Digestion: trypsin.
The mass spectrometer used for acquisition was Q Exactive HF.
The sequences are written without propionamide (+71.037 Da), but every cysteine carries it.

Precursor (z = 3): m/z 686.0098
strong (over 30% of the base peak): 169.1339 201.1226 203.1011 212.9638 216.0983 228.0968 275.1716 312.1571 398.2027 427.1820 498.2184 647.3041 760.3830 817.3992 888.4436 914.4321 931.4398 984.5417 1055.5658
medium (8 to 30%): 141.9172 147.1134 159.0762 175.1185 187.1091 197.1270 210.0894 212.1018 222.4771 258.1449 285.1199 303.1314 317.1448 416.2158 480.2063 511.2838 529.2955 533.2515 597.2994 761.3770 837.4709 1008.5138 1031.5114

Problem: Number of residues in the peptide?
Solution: 19 residues.

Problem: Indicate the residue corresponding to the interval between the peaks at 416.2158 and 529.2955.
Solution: That is a gap of 113.0797, so it matches leucine or isoleucine (L/I) (residue mass 113.0841).

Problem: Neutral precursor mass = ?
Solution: Take the m/z, subtract 1.00728, multiply what remains by 3, and you get 2055.008 Da.

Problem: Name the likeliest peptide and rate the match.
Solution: TNSLLPVDDAVNGLNEEQK - high, 99%

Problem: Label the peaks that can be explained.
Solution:
| m/z | ion |
|---|---|
| 147.1134 | y_1 |
| 169.1339 | PV-CO internal |
| 197.1270 | PV internal |
| 201.1226 | SL internal |
| 216.0983 | b_2 |
| 258.1449 | y_2-NH3 |
| 275.1716 | y_2 |
| 285.1199 | b_3-H2O |
| 303.1314 | b_3 |
| 312.1571 | PVD internal |
| 398.2027 | b_4-H2O |
| 416.2158 | b_4 |
| 427.1820 | PVDD internal |
| 498.2184 | PVDDA internal |
| 511.2838 | b_5-H2O |
| 529.2955 | b_5 |
| 533.2515 | y_4 |
| 647.3041 | y_5 |
| 760.3830 | y_6 |
| 817.3992 | y_7 |
| 914.4321 | y_8-NH3 |
| 931.4398 | y_8 |
| 1008.5138 | b_10-H2O |

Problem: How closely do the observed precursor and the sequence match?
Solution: The theoretical m/z is 686.0113, which gives an error of -2.2 ppm.